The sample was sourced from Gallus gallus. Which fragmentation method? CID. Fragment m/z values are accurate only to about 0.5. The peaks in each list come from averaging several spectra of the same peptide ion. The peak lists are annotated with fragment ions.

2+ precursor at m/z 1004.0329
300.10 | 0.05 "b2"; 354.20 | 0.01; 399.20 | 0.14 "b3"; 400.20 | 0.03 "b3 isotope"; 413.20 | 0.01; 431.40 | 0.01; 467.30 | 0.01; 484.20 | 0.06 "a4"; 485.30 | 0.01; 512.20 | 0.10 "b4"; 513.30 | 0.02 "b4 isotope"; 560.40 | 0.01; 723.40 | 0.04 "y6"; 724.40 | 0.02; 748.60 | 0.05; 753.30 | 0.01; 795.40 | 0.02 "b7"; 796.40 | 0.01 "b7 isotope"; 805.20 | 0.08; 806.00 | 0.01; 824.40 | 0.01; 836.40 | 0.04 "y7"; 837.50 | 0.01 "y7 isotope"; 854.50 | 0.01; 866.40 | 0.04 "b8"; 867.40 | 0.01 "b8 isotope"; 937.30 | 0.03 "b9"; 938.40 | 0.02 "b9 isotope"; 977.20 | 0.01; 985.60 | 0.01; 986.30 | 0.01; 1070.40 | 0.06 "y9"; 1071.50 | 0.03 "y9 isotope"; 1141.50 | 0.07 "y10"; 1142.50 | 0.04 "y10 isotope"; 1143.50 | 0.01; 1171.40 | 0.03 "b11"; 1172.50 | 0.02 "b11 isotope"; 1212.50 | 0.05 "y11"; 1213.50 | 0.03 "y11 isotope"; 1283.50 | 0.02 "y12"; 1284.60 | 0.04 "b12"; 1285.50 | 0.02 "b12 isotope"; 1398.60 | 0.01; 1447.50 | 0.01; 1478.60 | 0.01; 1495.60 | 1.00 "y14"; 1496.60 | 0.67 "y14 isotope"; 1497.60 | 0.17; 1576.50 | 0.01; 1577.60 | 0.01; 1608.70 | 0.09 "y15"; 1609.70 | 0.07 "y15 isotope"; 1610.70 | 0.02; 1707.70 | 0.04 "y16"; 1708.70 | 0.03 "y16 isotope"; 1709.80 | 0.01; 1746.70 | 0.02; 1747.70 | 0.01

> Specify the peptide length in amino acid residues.
The peptide is 18 residues long.

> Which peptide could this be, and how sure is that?
1) WLVIPDAAAAYIYEAVNK, confident

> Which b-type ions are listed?
b2, b3, b4, b7, b8, b9, b11 and b12.

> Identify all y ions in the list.
y6, y7, y9, y10, y11, y12, y14, y15 and y16.